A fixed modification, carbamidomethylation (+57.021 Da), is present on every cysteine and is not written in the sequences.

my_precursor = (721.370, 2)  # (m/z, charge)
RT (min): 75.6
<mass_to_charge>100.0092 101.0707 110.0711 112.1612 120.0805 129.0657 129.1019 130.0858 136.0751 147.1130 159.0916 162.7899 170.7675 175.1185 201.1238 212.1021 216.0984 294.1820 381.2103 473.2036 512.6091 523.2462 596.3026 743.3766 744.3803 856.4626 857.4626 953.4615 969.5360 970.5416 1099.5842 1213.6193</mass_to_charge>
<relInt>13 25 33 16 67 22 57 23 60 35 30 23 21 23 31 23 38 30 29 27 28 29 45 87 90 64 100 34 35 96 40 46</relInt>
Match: GATNELLFTNSFK
Confidence in the match: 0.99
Modifications: none
Molecular formula: C65H100N16O21
Share of listed intensity explained: 43%
Bonds covered: 8 of 12
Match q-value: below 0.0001
Order not fixed by the main ion series: G1-A2, T3-E5, T9-N10
Peak identities: a2 101.0707 | F immonium 120.0805 | b2 129.0657 | y1-H2O 129.1019 | y1-NH3 130.0858 | y1 147.1130 | b3-H2O 212.1021 | y2 294.1820 | y3 381.2103 | b5 473.2036 | y5 596.3026 | y6 743.3766 | y7 856.4626 | y8 969.5360

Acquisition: This one is from Toxoplasma gondii ME49. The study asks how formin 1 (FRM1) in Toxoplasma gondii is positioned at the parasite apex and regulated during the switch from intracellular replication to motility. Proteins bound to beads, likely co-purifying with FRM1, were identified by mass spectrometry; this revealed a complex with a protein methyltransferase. Experimental condition: strain: ME49; extract: in-gel tryptic digest. The digestion used trypsin. Spectra from Orbitrap Eclipse.